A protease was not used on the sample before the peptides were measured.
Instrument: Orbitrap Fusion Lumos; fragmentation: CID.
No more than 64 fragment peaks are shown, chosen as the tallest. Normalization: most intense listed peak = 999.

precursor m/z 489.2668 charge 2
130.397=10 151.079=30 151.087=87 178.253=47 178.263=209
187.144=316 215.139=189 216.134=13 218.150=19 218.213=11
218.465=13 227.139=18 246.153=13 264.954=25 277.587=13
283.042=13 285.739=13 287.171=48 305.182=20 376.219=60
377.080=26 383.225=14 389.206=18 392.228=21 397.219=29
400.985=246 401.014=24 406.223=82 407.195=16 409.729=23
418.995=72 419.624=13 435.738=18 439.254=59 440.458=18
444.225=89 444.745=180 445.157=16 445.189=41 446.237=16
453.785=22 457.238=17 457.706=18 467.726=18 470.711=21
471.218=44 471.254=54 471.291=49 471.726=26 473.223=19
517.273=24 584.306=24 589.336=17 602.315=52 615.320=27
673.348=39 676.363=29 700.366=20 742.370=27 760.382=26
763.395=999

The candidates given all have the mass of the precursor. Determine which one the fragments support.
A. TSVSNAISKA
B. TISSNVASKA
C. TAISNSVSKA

The answer is B, TISSNVASKA. b and y ions that find a matching peak: 5 for A, 12 for B and 5 for C.

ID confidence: 99%
Peak annotations:
218.15 → y2
305.18 → y3
376.22 → y4
589.34 → y6
676.36 → y7
763.40 → y8
215.14 → b2
389.21 → b4
602.32 → b6
673.35 → b7
760.38 → b8
444.75 → b9++
287.17 → y3-H2O
584.31 → b6-H2O
742.37 → b8-H2O
435.74 → b9-H2O++
187.14 → a2
216.13 → internal SK